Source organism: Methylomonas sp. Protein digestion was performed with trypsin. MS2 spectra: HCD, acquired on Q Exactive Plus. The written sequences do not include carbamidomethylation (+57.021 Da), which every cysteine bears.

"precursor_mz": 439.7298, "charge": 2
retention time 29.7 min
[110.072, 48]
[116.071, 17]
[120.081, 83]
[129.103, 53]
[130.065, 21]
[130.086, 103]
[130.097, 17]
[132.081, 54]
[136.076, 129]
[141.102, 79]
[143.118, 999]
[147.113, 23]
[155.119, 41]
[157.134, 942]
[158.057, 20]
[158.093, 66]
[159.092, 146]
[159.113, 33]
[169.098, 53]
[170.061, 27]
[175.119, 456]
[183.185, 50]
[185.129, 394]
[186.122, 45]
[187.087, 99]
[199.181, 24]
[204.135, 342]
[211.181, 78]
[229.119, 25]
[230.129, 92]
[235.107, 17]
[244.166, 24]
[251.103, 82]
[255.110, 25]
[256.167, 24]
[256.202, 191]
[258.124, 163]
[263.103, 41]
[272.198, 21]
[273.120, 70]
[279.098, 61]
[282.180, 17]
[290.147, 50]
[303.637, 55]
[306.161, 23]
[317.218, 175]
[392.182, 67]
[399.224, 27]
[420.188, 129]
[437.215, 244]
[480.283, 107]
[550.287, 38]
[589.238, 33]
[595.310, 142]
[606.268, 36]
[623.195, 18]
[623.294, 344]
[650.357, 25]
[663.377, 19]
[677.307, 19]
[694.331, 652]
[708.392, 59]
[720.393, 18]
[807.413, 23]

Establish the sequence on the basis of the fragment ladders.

Precursor at m/z 439.7298 and 2+, hence neutral mass 877.445 Da.

With water plus a proton (19.018) as the starting point, the y ladder from the C-terminus reads:
y1 175.119: +156.101 = R
y2 290.147: +115.028 = D
y3 437.215: +147.068 = F
y4 623.294: +186.079 = W
y5 694.331: +71.037 = A
y6 807.413: +113.082 = L/I
Spacing between the final y ion and MH+: 71.04 = A

The b ions, taken from the N-terminus, build up from a proton (1.007):
b2 185.129: +184.122 = a gap that fits A + L/I (order open)
b3 256.167: +71.038 = A

The peptide comes out as ALAWFDR, calculated mass 877.445 Da. The steps do not tell L from I, so the letters chosen there are not shown by the ladders.

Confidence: firm, 99%
Ion assignments:
ion	m/z
a2	157.134
y5	694.331
y1	175.119
b2	185.129
y4	623.294
y3	437.215
internal AW	258.124
imm W	159.092
y3-NH3	420.188
internal AW-CO	230.129
imm F	120.081
y2-NH3	273.120
y1-NH3	158.093
y4-NH3(2+)	303.637
y2	290.147
internal FD	263.103
y4-NH3	606.268
b3	256.167
y6	807.413
y5-NH3	677.307
internal FD-CO	235.107